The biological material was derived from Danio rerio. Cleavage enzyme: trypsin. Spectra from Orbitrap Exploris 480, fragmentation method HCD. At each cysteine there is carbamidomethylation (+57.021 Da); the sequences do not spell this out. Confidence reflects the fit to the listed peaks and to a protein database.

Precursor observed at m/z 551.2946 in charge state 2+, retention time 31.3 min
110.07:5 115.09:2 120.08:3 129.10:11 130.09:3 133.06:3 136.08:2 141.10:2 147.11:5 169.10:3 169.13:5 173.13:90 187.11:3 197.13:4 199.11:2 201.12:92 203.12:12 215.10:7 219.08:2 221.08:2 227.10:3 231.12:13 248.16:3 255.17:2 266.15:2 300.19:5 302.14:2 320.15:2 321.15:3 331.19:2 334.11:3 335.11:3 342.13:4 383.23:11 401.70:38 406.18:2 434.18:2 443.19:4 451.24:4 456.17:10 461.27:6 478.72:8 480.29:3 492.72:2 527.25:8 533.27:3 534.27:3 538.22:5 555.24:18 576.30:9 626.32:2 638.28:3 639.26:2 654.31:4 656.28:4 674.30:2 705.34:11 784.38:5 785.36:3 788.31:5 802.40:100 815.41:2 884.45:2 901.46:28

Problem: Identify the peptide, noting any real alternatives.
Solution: TVVPEDNVTK [99%]

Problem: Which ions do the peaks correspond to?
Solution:
129.10 y1-H2O+
130.09 y1-NH3+
147.11 y1+
169.13 int. VP-CO
173.13 a2+
197.13 int. VP
199.11 int. PE-CO
201.12 b2+
227.10 int. PE
248.16 y2+
300.19 b3+
342.13 int. PED
401.70 y7++
451.24 y8++
456.17 int. PEDN
461.27 y4+
555.24 int. PEDNV
576.30 y5+
656.28 int. PEDNVT
705.34 y6+
784.38 y7-H2O+
785.36 y7-NH3+
802.40 y7+
901.46 y8+

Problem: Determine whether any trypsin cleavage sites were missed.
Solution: Count: 0.